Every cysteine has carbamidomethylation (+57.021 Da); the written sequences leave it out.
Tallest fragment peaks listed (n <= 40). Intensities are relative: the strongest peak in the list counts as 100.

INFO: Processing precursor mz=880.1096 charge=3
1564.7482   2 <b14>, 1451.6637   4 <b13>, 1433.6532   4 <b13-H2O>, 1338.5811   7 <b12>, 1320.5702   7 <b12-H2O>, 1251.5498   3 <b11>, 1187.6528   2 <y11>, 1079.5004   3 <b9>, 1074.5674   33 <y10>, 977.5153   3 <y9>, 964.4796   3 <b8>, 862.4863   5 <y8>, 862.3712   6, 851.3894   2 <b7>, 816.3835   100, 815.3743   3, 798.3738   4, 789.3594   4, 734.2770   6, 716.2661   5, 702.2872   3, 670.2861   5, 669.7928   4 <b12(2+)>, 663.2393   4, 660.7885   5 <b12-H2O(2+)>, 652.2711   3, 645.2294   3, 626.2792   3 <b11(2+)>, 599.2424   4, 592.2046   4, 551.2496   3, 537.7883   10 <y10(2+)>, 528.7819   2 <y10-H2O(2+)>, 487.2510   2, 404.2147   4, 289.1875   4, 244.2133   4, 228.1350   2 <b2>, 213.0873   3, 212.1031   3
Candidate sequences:
1. LNELHDELDGDSLIPDTSTAELLK	very likely, 90%
Chemical formula: C113H184N28O44
Monoisotopic mass: 2637.3021 Da
Mass error: +1.8 ppm
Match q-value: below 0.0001
From protein: Ras guanine nucleotide exchange factor, putative (EHI_023270, C4LUN8)
Position in protein: 169-192
Organism: Entamoeba histolytica
Observed mass: 2637.307 Da
Residues whose order the peaks leave open: L1-N2, E3-E7, G10-D11, T17-K24

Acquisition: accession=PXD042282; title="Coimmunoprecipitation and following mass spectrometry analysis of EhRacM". Organism(s): Entamoeba histolytica HM-1:IMSS. Experimental condition: strain: HM-1:IMSS; material: trophozoites; genotype: HA-EhRacM overexpression; treatment: DSP crosslinking; medium: BIS medium; extract: anti-HA co-immunoprecipitation eluate. Protease used: trypsin. These spectra were measured on Orbitrap Fusion Lumos.